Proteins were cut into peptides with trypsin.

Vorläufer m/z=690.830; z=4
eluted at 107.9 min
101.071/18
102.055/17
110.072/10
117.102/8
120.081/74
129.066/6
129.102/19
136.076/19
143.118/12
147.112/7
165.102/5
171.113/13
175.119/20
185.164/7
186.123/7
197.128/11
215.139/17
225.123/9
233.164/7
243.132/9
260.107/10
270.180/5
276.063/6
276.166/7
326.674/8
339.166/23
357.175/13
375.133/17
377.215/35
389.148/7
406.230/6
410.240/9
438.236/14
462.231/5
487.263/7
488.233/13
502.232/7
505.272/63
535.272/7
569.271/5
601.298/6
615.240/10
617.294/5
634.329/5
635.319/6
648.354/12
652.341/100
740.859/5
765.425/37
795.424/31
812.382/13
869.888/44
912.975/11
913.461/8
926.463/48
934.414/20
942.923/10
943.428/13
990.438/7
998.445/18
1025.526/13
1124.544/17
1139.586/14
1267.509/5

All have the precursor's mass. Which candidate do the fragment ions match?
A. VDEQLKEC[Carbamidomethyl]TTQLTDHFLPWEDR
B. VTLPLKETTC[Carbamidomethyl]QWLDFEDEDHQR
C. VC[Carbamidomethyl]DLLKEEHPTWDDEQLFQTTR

Answer C: VC[Carbamidomethyl]DLLKEEHPTWDDEQLFQTTR. Count of matched b and y ions: 1 for A, 1 for B and 15 for C.

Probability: 99%
Marked peaks: 175.119 is y1 | 276.166 is y2 | 377.215 is y3 | 505.272 is y4 | 652.341 is y5 | 326.674 is y5²⁺ | 765.425 is y6 | 260.107 is b2 | 375.133 is b3 | 601.298 is b5 | 1124.544 is b9 | 812.382 is b13²⁺ | 869.888 is b14²⁺ | 934.414 is b15²⁺ | 998.445 is b16²⁺ | 487.263 is y4-H2O | 634.329 is y5-H2O | 635.319 is y5-NH3 | 438.236 is y7-H2O²⁺ | 942.923 is y15-H2O²⁺ | 943.428 is y15-NH3²⁺ | 276.063 is internal C[Carbamidomethyl]D | 389.148 is internal C[Carbamidomethyl]DL | 502.232 is internal C[Carbamidomethyl]DLL | 615.240 is internal PTWDD | 101.071 is imm. Q | 102.055 is imm. E | 110.072 is imm. H | 120.081 is imm. F
Probable second peptide in the scan: ELNVMFIETSAK/2 at m/z 691.36, with 147.112 is y1 | 243.132 is b2 | 357.175 is b3 | 406.230 is y4 | 535.272 is y5 | 648.354 is y6 | 795.424 is y7 | 926.463 is y8